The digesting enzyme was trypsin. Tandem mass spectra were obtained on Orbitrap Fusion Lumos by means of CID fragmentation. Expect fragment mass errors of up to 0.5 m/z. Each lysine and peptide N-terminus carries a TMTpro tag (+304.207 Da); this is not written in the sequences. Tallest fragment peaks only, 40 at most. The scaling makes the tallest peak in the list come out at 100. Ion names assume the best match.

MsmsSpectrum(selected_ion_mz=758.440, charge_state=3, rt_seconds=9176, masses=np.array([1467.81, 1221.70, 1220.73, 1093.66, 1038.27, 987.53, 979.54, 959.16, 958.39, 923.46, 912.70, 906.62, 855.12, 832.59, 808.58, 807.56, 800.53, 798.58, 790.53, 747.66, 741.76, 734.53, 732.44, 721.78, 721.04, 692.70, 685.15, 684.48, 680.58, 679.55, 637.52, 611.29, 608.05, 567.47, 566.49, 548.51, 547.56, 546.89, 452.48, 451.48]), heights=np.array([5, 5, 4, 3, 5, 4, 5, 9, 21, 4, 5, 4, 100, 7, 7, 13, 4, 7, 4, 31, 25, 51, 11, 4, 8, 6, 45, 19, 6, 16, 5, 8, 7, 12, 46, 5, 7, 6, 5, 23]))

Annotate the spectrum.
451.48 = y1 +K, 566.49 = y2 +D, 679.55 = y3 +L, 807.56 = y4 +Q, 906.62 = y5 +V, 721.78 = y9²⁺, 547.56 = b2 +EL, 832.59 = b5 +VGE, 979.54 = b6 +F, 546.89 = b7²⁺ +L, 1220.73 = b8 +Q, 611.29 = b8²⁺, 684.48 = b9²⁺ +F, 790.53 = y4-NH3, 452.48 = y1 isotope, 567.47 = y2 isotope, 680.58 = y3 isotope, 808.58 = y4 isotope

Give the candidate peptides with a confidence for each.
1. ELVGEFLQFVQLDK (prob. 0.99)

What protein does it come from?
Condensin-2 complex subunit G2 (NCAPG2, Q86XI2), residues 14 to 27.